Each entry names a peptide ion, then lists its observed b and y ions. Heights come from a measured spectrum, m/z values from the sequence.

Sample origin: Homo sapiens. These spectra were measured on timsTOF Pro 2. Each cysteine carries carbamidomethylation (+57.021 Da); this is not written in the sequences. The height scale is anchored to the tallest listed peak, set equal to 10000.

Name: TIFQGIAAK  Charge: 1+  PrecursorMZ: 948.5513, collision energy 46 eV
289.187[6396] <y3>;402.271[6646] <y4>;459.293[4722] <y5>;490.266[6025] <b4>;547.287[8569] <b5>;
587.351[10000] <y6>;660.372[7017] <b6>;731.409[5220] <b7>;734.420[3105] <y7>;802.446[5220] <b8>

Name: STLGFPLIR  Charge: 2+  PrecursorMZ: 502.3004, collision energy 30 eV
288.203[5396] <y2>;401.287[3816] <y3>;498.340[5132] <y4>;645.408[5723] <y5>;702.430[7041] <y6>;
815.514[10000] <y7>

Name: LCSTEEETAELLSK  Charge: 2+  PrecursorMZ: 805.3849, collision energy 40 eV
274.122[10000] <b2>;347.229[3716] <y3>;361.154[4175] <b3>;460.313[5000] <y4>;462.202[5137] <b4>;
589.356[1193] <y5>;591.244[5415] <b5>;660.393[3579] <y6>;720.287[2844] <b6>;761.440[5273] <y7>;
849.329[4634] <b7>;890.483[6743] <y8>;1019.526[4036] <y9>;1148.568[4495] <y10>;1150.457[2891] <b10>;
1249.616[2708] <y11>;1263.541[3257] <b11>;1336.648[5229] <y12>

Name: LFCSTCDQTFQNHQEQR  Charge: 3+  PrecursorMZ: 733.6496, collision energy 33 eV
261.160[2803] <b2>;406.194[3274] <y6^2>;421.190[3953] <b3>;470.223[3069] <y7^2>;560.279[1858] <y4>;
594.281[2979] <y9^2>;658.311[3362] <y10^2>;697.338[4336] <y5>;715.824[4807] <y11^2>;795.839[3716] <y12^2>;
811.381[4277] <y6>;846.363[4543] <y13^2>;884.328[1799] <b7>;889.879[6875] <y14^2>;939.439[2891] <y7>;
969.895[10000] <y15^2>;1043.429[2507] <y16^2>;1086.508[1918] <y8>;1187.555[1298] <y9>;1315.614[413] <y10>

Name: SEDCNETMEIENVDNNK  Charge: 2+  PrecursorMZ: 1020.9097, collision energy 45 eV
490.226[10000] <y4>;589.294[9131] <y5>;703.337[7173] <y6>;1209.440[5327] <b10>;1306.594[6196] <y11>;
1551.594[7065] <b13>

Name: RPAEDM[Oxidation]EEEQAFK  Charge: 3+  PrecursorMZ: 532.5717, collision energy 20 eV
294.181[2717] <y2>;358.655[10000] <b6^2>;365.218[4307] <y3>;423.177[6665] <b7^2>;487.698[8359] <b8^2>;
493.277[3230] <y4>;569.268[4717] <b5>;571.737[5845] <y9^2>;622.320[5127] <y5>;651.767[5181] <b11^2>;
671.777[4768] <y11^2>;751.362[4255] <y6>;880.405[2410] <y7>;974.388[6821] <b8>